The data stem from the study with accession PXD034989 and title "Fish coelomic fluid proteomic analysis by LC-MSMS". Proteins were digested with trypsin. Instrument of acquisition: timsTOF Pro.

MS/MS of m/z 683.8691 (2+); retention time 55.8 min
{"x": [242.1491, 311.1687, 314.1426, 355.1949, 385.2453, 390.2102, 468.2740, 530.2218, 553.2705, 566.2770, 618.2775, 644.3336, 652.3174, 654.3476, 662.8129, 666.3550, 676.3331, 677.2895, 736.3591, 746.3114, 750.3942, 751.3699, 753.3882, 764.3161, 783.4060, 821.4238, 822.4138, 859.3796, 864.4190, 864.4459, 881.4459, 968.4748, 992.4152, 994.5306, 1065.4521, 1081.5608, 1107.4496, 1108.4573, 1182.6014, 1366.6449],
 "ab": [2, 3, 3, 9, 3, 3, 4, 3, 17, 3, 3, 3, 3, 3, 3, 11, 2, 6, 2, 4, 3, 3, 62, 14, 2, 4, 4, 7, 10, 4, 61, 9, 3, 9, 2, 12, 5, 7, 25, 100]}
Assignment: AITSLQSLYNTR
Reliability: secure, 99%
Mods: none
Calculated monoisotopic mass: 1365.7252 Da
Share of listed intensity explained: 52%
Labelled peaks:
- 390.2102: y3
- 553.2705: y4
- 666.3550: y5
- 753.3882: y6
- 881.4459: y7
- 994.5306: y8
- 1081.5608: y9
- 1182.6014: y10
- 736.3591: y6-NH3
- 864.4190: y7-NH3
- 355.1949: b4-H2O
- 242.1491: internal LQ